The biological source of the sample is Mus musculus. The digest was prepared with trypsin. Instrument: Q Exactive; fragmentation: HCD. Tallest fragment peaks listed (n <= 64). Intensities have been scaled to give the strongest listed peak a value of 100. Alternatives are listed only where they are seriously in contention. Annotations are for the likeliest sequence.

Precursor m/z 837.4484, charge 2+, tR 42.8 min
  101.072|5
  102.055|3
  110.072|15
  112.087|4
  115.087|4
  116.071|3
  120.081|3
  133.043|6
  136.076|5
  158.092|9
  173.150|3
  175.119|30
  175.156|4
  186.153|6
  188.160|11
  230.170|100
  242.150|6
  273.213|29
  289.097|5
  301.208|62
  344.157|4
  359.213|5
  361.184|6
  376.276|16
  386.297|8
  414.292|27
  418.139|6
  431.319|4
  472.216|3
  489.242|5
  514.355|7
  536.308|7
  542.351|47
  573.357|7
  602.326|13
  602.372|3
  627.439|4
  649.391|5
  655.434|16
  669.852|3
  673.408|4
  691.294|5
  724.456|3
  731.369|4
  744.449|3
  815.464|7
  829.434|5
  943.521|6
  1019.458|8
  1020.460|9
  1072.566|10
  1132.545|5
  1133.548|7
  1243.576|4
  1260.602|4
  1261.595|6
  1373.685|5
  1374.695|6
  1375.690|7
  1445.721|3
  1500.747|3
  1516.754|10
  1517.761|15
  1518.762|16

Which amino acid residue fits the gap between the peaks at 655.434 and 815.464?
The observed gap, 160.030, agrees with the residue mass of cysteine (C) with carbamidomethylation, 160.031.

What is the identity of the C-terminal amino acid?
Arginine, symbol R.

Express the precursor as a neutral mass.
Multiplying (m/z − 1.00728) by 2 gives a neutral mass of 1672.882 Da.

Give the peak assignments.
- Imm-Q, 101.072
- Imm-E, 102.055
- Imm-R-NH3, 112.087
- Imm-C(cam), 133.043
- y1-NH3, 158.092
- y1, 175.119
- whole tag, 230.170
- int(LQ), 242.150
- a1, 273.213
- int(C(+57.02)Q), 289.097
- b1, 301.208
- y3-NH3, 344.157
- y3, 361.184
- a2, 386.297
- b2, 414.292
- int(C(+57.02)QE), 418.139
- y4-NH3, 472.216
- y4, 489.242
- a3, 514.355
- b3, 542.351
- y5, 602.326
- a4, 627.439
- b4, 655.434
- y6, 731.369
- b5, 815.464
- b6, 943.521
- y8, 1019.458
- y8 isotope, 1020.460
- b7, 1072.566
- y9, 1132.545
- y10-NH3, 1243.576
- y10, 1260.602
- y10 isotope, 1261.595
- y11, 1373.685
- y11 isotope, 1374.695
- y11 2nd isotope, 1375.690

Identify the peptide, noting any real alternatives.
(+229.16)-ALQIC(+57.02)QEIQGER, confident